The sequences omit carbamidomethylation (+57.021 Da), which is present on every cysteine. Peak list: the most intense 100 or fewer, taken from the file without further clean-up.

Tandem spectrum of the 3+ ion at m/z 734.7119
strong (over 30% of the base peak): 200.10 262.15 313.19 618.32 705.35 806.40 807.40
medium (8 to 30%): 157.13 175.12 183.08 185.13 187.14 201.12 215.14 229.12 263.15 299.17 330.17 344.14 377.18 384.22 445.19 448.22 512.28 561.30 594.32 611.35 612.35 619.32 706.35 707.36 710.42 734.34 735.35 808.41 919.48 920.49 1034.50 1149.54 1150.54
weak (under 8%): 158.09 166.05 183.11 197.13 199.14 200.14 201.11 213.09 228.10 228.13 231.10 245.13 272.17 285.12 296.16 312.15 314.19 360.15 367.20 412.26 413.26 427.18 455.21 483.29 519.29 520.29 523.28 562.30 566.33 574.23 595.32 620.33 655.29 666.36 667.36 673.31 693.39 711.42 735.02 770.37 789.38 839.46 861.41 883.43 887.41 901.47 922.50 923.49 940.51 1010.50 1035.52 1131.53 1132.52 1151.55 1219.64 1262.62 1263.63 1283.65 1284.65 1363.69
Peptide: AQLAQVVETLDDLTSGLADSR [secure]
Mods: none | Formula: C92H156N26O36 | Mass error: -1.7 ppm | Explained intensity: 88% | Cleavages seen: 19 of 20 | Taxon: Pseudomonas aeruginosa | Residues the ladder does not order: A1-Q2
Interpreted peaks:
int LA-CO: 157.13
y1-NH3: 158.09
y1: 175.12
b2-NH3: 183.08
int LA: 185.13
int TL-CO: 187.14
int TL-H2O: 197.13
int VV: 199.14
b2: 200.10
int QV-CO: 200.14
b2 isotope: 201.11
int VE-CO: 201.12
int ET-H2O: 213.09
int TL: 215.14
int QV: 228.13
int VE: 229.12
int ET: 231.10
y2-NH3: 245.13
y2: 262.15
y2 isotope: 263.15
b3-NH3: 296.16
int AQV: 299.17
int VET-H2O: 312.15
b3: 313.19
b3 isotope: 314.19
int VET: 330.17
int LDD: 344.14
y3-NH3: 360.15
b4-NH3: 367.20
y3: 377.18
b4: 384.22
int LAQV: 412.26
int LAQV isotope: 413.26
int TLDD: 445.19
y4: 448.22
b5: 512.28
y5: 561.30
y5 isotope: 562.30
b6-NH3: 594.32
b6-NH3 isotope: 595.32
b6: 611.35
b6 isotope: 612.35
y6: 618.32
y6 isotope: 619.32
y6 2nd isotope: 620.33
b7-NH3: 693.39
y7: 705.35
y7 isotope: 706.35
y7 2nd isotope: 707.36
b7: 710.42
b7 isotope: 711.42
y8: 806.40
y8 isotope: 807.40
y8 2nd isotope: 808.41
b8: 839.46
y9-H2O: 901.47
y9: 919.48
y9 isotope: 920.49
b9-H2O: 922.50
b9-NH3: 923.49
b9: 940.51
y10: 1034.50
y11-H2O: 1131.53
y11: 1149.54
y11 isotope: 1150.54
y11 2nd isotope: 1151.55
y12: 1262.62
y12 isotope: 1263.63
b12: 1283.65
b12 isotope: 1284.65

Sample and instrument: The analysed material came from Pseudomonas aeruginosa PAO1. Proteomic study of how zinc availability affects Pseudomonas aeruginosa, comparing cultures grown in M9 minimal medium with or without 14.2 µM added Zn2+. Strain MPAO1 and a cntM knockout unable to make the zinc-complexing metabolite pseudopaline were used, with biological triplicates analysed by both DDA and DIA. Sample conditions: material: cells; medium: M9 minimal medium; time: 16 h (mid-log phase). The proteins had been digested by trypsin. MS instrument: Q Exactive.